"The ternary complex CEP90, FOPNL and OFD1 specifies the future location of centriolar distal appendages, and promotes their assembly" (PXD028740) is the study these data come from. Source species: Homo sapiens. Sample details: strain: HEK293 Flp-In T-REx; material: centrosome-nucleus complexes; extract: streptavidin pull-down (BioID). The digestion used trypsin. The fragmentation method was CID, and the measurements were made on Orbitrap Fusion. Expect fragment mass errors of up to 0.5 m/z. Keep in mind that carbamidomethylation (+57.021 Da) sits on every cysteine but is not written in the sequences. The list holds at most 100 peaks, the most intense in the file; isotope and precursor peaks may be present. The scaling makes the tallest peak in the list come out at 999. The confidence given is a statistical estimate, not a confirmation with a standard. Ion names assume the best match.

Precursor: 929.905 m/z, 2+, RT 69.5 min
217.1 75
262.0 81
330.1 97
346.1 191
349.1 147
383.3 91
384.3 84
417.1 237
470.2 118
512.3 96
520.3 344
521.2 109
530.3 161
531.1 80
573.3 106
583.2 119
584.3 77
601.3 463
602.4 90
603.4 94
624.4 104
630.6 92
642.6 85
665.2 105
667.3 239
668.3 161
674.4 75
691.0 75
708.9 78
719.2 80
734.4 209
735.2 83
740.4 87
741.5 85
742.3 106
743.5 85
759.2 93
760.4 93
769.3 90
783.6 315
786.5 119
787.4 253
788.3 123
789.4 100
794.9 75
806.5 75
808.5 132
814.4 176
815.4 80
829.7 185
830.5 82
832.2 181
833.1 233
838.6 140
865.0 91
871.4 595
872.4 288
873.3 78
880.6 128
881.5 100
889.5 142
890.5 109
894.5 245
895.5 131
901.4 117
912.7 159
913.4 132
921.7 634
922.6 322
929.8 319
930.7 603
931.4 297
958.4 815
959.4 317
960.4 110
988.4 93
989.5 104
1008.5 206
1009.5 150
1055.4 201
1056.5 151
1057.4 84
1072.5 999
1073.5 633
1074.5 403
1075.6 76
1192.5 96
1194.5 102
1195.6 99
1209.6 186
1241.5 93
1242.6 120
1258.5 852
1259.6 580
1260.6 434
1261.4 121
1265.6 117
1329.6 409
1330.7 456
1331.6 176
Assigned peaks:
m/z 262.0: y2 +SR
m/z 349.1: y3 +S
m/z 520.3: y5 +GN
m/z 667.3: y6 +M[+15.9949]
m/z 814.4: y7 +F
m/z 871.4: y8 +G
m/z 958.4: y9 +S
m/z 1072.5: y10 +N
m/z 1258.5: y11 +W
m/z 1329.6: y12 +A
m/z 894.5: y16++
m/z 530.3: b5
m/z 601.3: b6 +A
m/z 787.4: b7 +W
m/z 901.4: b8 +N
m/z 988.4: b9 +S
m/z 1192.5: b11 +GF
m/z 1055.4: y10-NH3
m/z 512.3: b5-H2O
m/z 583.2: b6-H2O
m/z 769.3: b7-H2O
m/z 573.3: a6
m/z 521.2: y5 iso1
m/z 602.4: b6 iso1
m/z 788.3: b7 iso1
m/z 815.4: y7 iso1
m/z 872.4: y8 iso1
m/z 959.4: y9 iso1
m/z 1056.5: y10-NH3 iso1
m/z 1073.5: y10 iso1
m/z 1259.6: y11 iso1
Peptide call: ALSEEAWNSGFM[+15.9949]GNSSR
Confidence: secure
Chemical formula: C77H115N23O29S
Monoisotopic mass: 1857.7952 Da
Explained intensity: 46%
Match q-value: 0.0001
Source protein: Isoform 3 of Ligand-dependent corepressor (LCOR, Q96JN0-3)
Position in protein: 346-362
Taxon: Homo sapiens
Residues whose order the peaks leave open: L2-E5, G13-N14, S16-R17